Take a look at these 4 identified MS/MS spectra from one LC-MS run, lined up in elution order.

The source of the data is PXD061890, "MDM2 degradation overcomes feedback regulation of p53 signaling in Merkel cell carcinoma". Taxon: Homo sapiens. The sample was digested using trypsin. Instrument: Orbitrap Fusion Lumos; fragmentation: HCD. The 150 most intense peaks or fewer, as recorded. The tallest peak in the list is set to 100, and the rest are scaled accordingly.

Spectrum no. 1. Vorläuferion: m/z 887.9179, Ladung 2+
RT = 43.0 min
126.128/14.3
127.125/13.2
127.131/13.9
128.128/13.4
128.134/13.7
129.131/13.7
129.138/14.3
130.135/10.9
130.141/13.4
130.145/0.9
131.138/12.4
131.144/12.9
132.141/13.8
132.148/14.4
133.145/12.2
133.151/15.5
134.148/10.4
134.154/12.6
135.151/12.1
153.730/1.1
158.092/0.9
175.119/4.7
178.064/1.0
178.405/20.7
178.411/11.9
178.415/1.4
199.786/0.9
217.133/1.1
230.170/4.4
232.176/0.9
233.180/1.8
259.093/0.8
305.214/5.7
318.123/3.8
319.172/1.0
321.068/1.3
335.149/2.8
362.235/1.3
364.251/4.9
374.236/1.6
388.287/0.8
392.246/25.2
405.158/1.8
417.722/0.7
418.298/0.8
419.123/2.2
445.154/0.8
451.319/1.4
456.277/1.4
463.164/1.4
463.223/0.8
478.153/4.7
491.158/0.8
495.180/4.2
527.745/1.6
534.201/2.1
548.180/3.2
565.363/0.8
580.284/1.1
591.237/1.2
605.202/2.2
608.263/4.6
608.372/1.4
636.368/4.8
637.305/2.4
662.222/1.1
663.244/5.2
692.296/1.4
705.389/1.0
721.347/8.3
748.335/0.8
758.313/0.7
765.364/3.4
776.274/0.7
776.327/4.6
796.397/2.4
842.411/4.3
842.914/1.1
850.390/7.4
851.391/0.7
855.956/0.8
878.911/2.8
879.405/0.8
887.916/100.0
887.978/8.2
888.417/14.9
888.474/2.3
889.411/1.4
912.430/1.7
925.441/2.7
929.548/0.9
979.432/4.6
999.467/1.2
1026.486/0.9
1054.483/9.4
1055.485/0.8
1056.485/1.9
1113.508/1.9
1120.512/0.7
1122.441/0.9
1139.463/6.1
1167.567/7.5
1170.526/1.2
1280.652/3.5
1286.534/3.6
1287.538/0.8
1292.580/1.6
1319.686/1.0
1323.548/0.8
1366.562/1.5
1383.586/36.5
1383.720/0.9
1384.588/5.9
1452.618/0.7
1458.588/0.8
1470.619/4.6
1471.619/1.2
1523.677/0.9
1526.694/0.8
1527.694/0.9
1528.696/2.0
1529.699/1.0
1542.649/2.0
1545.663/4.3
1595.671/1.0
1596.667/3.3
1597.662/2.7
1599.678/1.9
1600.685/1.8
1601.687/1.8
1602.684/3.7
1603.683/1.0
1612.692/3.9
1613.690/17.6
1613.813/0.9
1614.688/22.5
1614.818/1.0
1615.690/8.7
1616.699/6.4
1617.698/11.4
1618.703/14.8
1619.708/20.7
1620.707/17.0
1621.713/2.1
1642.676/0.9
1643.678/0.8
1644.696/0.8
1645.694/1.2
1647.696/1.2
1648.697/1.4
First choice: (tmtpro)-SPFC(cam)EEIIC(cam)C(cam)R
Confidence in the match: firm
Calculated mass: 1773.8173 Da
Error: +2.2 ppm
Share of listed intensity explained: 66%
Precursor neutral mass: 1773.821 Da
Peak annotations:
y1 175.119
y2 335.149
y3 495.180
y4 608.263
y5 721.347
y6 850.390
y7 979.432
y8 1139.463
y9 1286.534
y10 1383.586
y10++ 692.296
b1 392.246
b3 636.368
b4 796.397
b5 925.441
b6 1054.483
b7 1167.567
b8 1280.652
y1-NH3 158.092
y2-NH3 318.123
y3-NH3 478.153
y4-NH3 591.237
y8-NH3 1122.441
y10-NH3 1366.562
a1 364.251
a3 608.372
a6 1026.486
precursor-H2O++ 878.911
precursor++ 887.916
internal EE 259.093
internal C(cam)C(cam) 321.068
internal PFC(cam) 405.158
internal C(cam)EE 419.123
internal PFC(cam)E 534.201
internal PFC(cam)EE 663.244
internal PFC(cam)EEI 776.327
intact tag 305.214
reporter ion 126.128
reporter ion 127.125
reporter ion 127.131
reporter ion 128.128
reporter ion 128.134
reporter ion 129.131
reporter ion 129.138
reporter ion 130.135
reporter ion 130.141
reporter ion 130.145
reporter ion 131.138
reporter ion 131.144
reporter ion 132.141
reporter ion 132.148
reporter ion 133.145
reporter ion 133.151
reporter ion 134.148
reporter ion 134.154
reporter ion 135.151
y6 isotope 851.391
precursor-H2O++ isotope 879.405
precursor++ isotope 888.417
b6 isotope 1055.485
y9 isotope 1287.538
y10 isotope 1384.588

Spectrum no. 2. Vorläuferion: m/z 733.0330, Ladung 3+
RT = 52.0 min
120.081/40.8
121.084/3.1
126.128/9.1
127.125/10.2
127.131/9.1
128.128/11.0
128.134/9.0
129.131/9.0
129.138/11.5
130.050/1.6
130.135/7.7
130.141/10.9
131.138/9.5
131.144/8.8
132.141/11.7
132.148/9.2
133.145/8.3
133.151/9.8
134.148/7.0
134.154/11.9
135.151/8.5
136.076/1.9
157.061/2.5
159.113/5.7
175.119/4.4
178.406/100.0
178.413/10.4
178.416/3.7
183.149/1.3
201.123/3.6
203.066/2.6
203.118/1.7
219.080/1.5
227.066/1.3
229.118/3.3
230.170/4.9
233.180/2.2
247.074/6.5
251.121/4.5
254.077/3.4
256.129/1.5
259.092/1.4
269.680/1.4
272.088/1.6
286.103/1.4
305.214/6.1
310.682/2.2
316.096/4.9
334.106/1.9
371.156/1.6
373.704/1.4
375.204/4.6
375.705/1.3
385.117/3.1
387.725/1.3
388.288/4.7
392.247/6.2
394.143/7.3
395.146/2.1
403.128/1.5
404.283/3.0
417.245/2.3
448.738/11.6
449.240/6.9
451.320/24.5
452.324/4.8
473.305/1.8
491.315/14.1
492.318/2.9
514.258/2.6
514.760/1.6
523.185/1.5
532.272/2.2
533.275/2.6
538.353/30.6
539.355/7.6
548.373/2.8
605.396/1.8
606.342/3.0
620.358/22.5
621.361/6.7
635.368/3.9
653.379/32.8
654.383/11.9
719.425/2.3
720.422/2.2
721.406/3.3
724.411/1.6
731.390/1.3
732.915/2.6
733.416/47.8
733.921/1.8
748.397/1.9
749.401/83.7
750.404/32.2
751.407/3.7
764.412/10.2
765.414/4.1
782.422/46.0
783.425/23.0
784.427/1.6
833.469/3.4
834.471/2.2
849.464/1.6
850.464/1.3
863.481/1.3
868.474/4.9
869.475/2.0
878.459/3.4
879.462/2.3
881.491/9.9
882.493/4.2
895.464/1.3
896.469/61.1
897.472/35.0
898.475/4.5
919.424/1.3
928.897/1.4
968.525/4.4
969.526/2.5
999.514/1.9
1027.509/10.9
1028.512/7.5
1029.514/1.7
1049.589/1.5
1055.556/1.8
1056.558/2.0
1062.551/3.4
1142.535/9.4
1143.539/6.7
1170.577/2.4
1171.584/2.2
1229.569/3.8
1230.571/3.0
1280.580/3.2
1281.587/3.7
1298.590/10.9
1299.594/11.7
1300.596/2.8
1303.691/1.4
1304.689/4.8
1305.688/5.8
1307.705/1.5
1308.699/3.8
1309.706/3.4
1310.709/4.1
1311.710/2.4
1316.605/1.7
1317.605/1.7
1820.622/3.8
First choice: (tmtpro)-SVEEFMDSSVEDSK(tmtpro)
Confidence in the match: firm
Calculated mass: 2196.0753 Da
Error: +0.8 ppm
Share of listed intensity explained: 72%
Precursor neutral mass: 2196.077 Da
Peak annotations:
y1 451.320
y2 538.353
y2++ 269.680
y3 653.379
y4 782.422
y5 881.491
y6 968.525
y7 1055.556
y8 1170.577
b1 392.247
b2 491.315
b3 620.358
b4 749.401
b5 896.469
b6 1027.509
b7 1142.535
b8 1229.569
b9 1316.605
y3-H2O 635.368
y4-H2O 764.412
y5-H2O 863.481
b2-H2O 473.305
b4-H2O 731.390
b5-H2O 878.459
b9-H2O 1298.590
a4 721.406
a5 868.474
a6 999.514
internal VE-CO 201.123
internal DS 203.066
internal MD-CO 219.080
internal VE 229.118
internal MD 247.074
internal EE 259.092
internal MDS-H2O 316.096
internal MDS 334.106
internal FMD 394.143
internal EFMD 523.185
imm F 120.081
intact tag 305.214
reporter ion 126.128
reporter ion 127.125
reporter ion 127.131
reporter ion 128.128
reporter ion 128.134
reporter ion 129.131
reporter ion 129.138
reporter ion 130.135
reporter ion 130.141
reporter ion 131.138
reporter ion 131.144
reporter ion 132.141
reporter ion 132.148
reporter ion 133.145
reporter ion 133.151
reporter ion 134.148
reporter ion 134.154
reporter ion 135.151
imm F isotope 121.084
internal FMD isotope 395.146
y1 isotope 452.324
b2 isotope 492.318
y2 isotope 539.355
b3 isotope 621.361
y3 isotope 654.383
b4 isotope 750.404
b4 2nd isotope 751.407
y4-H2O isotope 765.414
y4 isotope 783.425
y4 2nd isotope 784.427
a5 isotope 869.475
b5-H2O isotope 879.462
y5 isotope 882.493
b5 isotope 897.472
b5 2nd isotope 898.475
y6 isotope 969.526
b6 isotope 1028.512
b6 2nd isotope 1029.514
y7 isotope 1056.558
b7 isotope 1143.539
y8 isotope 1171.584
b8 isotope 1230.571
b9-H2O isotope 1299.594
b9-H2O 2nd isotope 1300.596
b9 isotope 1317.605

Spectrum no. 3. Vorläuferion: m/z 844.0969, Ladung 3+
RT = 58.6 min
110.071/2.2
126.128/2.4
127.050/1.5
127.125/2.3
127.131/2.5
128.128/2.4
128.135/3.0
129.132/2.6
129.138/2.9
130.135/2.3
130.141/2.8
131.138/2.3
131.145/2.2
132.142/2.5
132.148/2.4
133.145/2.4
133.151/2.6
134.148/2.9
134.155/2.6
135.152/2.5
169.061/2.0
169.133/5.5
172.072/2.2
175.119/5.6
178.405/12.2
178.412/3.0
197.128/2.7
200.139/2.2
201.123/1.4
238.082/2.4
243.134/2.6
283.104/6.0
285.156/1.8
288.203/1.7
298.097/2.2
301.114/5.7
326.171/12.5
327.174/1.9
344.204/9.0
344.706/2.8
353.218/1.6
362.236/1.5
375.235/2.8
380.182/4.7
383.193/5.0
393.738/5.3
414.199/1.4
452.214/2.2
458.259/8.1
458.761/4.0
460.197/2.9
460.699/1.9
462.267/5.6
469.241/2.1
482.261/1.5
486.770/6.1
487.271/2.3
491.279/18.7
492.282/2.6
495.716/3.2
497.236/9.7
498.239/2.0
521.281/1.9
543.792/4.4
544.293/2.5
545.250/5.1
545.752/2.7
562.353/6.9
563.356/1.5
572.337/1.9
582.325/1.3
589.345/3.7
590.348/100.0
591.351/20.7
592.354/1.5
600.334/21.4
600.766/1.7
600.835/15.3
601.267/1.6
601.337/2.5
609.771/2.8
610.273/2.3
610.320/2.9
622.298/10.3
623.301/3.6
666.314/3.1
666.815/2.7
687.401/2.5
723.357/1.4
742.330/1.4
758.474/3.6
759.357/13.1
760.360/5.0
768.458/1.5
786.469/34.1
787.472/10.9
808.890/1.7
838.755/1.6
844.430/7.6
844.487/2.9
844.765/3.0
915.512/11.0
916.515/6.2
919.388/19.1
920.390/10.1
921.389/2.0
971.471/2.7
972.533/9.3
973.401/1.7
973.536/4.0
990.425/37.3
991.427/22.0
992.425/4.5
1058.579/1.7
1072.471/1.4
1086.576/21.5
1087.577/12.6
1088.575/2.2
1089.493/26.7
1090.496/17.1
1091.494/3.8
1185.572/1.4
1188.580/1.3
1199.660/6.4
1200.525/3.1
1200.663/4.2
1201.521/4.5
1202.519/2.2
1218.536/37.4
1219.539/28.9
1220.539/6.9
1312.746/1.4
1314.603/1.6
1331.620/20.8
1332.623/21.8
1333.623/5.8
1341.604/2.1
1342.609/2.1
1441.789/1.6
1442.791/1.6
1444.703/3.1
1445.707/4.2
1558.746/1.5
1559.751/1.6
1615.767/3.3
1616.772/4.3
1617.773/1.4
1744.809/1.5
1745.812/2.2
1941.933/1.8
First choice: (tmtpro)-GEVPVEGNLLEVAC(cam)HC(cam)SSLR
Confidence in the match: firm
Calculated mass: 2529.2640 Da
Error: +1.9 ppm
Share of listed intensity explained: 84%
Precursor neutral mass: 2529.269 Da
Peak annotations:
y1 175.119
y2 288.203
y3 375.235
y4 462.267
y5 622.298
y6 759.357
y6++ 380.182
y7 919.388
y7++ 460.197
y8 990.425
y8++ 495.716
y9 1089.493
y9++ 545.250
y10 1218.536
y10++ 609.771
y11 1331.620
y11++ 666.314
y12 1444.703
y13 1558.746
y14 1615.767
y15 1744.809
b1 362.236
b2 491.279
b3 590.348
b4 687.401
b5 786.469
b6 915.512
b7 972.533
b8 1086.576
b9 1199.660
b10 1312.746
b11 1441.789
y6-NH3 742.330
y8-NH3 973.401
y9-NH3 1072.471
y10-H2O 1200.525
y10-H2O++ 600.766
y11-NH3 1314.603
b3-H2O 572.337
b5-H2O 768.458
a3 562.353
a5 758.474
a8 1058.579
internal VP-CO 169.133
internal GN 172.072
internal VP 197.128
internal SL 201.123
internal LE 243.134
internal EGN-H2O 283.104
internal GNL 285.156
internal C(cam)H 298.097
internal EGN 301.114
internal EVP 326.171
internal PVEG 383.193
internal EGNL 414.199
internal PVEGN 497.236
internal PVEGNL 610.320
imm H 110.071
reporter ion 126.128
reporter ion 127.125
reporter ion 127.131
reporter ion 128.128
reporter ion 128.135
reporter ion 129.132
reporter ion 129.138
reporter ion 130.135
reporter ion 130.141
reporter ion 131.138
reporter ion 131.145
reporter ion 132.142
reporter ion 132.148
reporter ion 133.145
reporter ion 133.151
reporter ion 134.148
reporter ion 134.155
reporter ion 135.152
internal EVP isotope 327.174
y7++ isotope 460.699
b2 isotope 492.282
internal PVEGN isotope 498.239
y9++ isotope 545.752
a3 isotope 563.356
b3 isotope 591.351
b3 2nd isotope 592.354
y10-H2O++ isotope 601.267
y10++ isotope 610.273
y5 isotope 623.301
y11++ isotope 666.815
y6 isotope 760.360
b5 isotope 787.472
b6 isotope 916.515
y7 isotope 920.390
y7 2nd isotope 921.389
b7 isotope 973.536
y8 isotope 991.427
y8 2nd isotope 992.425
b8 isotope 1087.577
b8 2nd isotope 1088.575
y9 isotope 1090.496
y9 2nd isotope 1091.494
b9 isotope 1200.663
y10-H2O isotope 1201.521
y10-H2O 2nd isotope 1202.519
y10 isotope 1219.539
y10 2nd isotope 1220.539
y11 isotope 1332.623
y11 2nd isotope 1333.623
b11 isotope 1442.791
y12 isotope 1445.707
y13 isotope 1559.751
y14 isotope 1616.772
y14 2nd isotope 1617.773
y15 isotope 1745.812

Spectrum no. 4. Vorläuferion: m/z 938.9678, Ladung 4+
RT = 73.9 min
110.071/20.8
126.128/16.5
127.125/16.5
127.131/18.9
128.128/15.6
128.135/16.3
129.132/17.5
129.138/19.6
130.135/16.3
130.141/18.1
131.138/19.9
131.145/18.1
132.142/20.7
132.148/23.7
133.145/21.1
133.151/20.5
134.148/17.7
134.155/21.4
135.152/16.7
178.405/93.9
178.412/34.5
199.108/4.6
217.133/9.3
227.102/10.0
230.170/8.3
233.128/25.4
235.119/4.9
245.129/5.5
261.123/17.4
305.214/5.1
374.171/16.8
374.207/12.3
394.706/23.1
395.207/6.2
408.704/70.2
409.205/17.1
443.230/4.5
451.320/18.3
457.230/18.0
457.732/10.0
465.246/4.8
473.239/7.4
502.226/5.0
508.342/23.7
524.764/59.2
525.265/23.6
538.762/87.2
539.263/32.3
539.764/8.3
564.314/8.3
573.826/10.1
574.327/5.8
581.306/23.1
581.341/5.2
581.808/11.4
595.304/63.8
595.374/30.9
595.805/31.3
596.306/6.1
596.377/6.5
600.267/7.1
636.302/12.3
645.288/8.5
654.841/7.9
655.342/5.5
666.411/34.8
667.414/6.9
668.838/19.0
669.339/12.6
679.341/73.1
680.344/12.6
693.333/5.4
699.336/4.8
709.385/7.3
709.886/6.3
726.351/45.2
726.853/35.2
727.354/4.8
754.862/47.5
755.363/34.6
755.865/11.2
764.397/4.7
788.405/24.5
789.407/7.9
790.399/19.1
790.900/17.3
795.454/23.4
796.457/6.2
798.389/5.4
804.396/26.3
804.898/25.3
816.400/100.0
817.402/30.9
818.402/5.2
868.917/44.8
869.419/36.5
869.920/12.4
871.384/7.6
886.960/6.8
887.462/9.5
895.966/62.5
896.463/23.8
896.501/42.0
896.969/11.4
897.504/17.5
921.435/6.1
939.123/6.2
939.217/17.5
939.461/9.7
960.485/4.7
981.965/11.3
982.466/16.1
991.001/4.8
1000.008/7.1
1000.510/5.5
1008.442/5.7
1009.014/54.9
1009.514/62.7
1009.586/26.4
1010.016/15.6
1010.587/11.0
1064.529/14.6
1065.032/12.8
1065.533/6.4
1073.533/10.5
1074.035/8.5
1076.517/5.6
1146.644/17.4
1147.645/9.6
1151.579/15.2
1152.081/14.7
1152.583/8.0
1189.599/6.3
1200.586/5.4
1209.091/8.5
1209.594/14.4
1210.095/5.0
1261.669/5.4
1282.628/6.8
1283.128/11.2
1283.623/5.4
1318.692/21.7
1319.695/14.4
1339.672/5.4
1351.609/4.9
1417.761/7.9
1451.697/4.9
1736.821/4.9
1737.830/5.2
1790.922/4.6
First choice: (tmtpro)-C(cam)VDHPYLFDGVEPEPFEVGDHLTEASGK(tmtpro)
Confidence in the match: firm
Calculated mass: 3751.8325 Da
Error: +2.5 ppm
Share of listed intensity explained: 84%
Precursor neutral mass: 3751.842 Da
Peak annotations:
y1 451.320
y2 508.342
y3 595.374
y4 666.411
y5 795.454
y6 896.501
y7 1009.586
y8 1146.644
y8++ 573.826
y9 1261.669
y10 1318.692
y11 1417.761
y11++ 709.385
y14 1790.922
y14++ 895.966
y15++ 960.485
y16++ 1009.014
y17++ 1073.533
y19++ 1151.579
y20++ 1209.091
y21++ 1282.628
b1 465.246
b2 564.314
b3 679.341
b4 816.400
b4++ 408.704
b5++ 457.230
b6 1076.517
b6++ 538.762
b7 1189.599
b7++ 595.304
b8++ 668.838
b9 1451.697
b9++ 726.351
b10++ 754.862
b11++ 804.396
b12 1736.821
b12++ 868.917
b14++ 981.965
y14-H2O++ 886.960
y16-H2O++ 1000.008
y17-H2O++ 1064.529
y20-NH3++ 1200.586
b4-H2O 798.389
a4 788.405
internal EP-CO 199.108
internal PF-CO 217.133
internal EP 227.102
internal PY-CO 233.128
internal HP 235.119
internal PF 245.129
internal PY 261.123
internal EPF 374.171
internal PYL 374.207
internal PFEV 473.239
internal PEPFE 600.267
internal PYLFD 636.302
internal PFEVGD 645.288
internal PEPFEV 699.336
imm H 110.071
intact tag 305.214
reporter ion 126.128
reporter ion 127.125
reporter ion 127.131
reporter ion 128.128
reporter ion 128.135
reporter ion 129.132
reporter ion 129.138
reporter ion 130.135
reporter ion 130.141
reporter ion 131.138
reporter ion 131.145
reporter ion 132.142
reporter ion 132.148
reporter ion 133.145
reporter ion 133.151
reporter ion 134.148
reporter ion 134.155
reporter ion 135.152
b4++ isotope 409.205
b5++ isotope 457.732
b6++ isotope 539.263
b6++ 2nd isotope 539.764
y8++ isotope 574.327
b7++ isotope 595.805
b7++ 2nd isotope 596.306
y3 isotope 596.377
y4 isotope 667.414
b8++ isotope 669.339
b3 isotope 680.344
y11++ isotope 709.886
b9++ isotope 726.853
b9++ 2nd isotope 727.354
b10++ isotope 755.363
b10++ 2nd isotope 755.865
a4 isotope 789.407
y5 isotope 796.457
b11++ isotope 804.898
b4 isotope 817.402
b4 2nd isotope 818.402
b12++ isotope 869.419
b12++ 2nd isotope 869.920
y14-H2O++ isotope 887.462
y14++ isotope 896.463
y14++ 2nd isotope 896.969
y6 isotope 897.504
b14++ isotope 982.466
y16-H2O++ isotope 1000.510
y16++ isotope 1009.514
y16++ 2nd isotope 1010.016
y7 isotope 1010.587
y17-H2O++ isotope 1065.032
y17-H2O++ 2nd isotope 1065.533
y17++ isotope 1074.035
y8 isotope 1147.645
y19++ isotope 1152.081
y19++ 2nd isotope 1152.583
y20++ isotope 1209.594
y20++ 2nd isotope 1210.095
y21++ isotope 1283.128
y21++ 2nd isotope 1283.623
y10 isotope 1319.695
b12 isotope 1737.830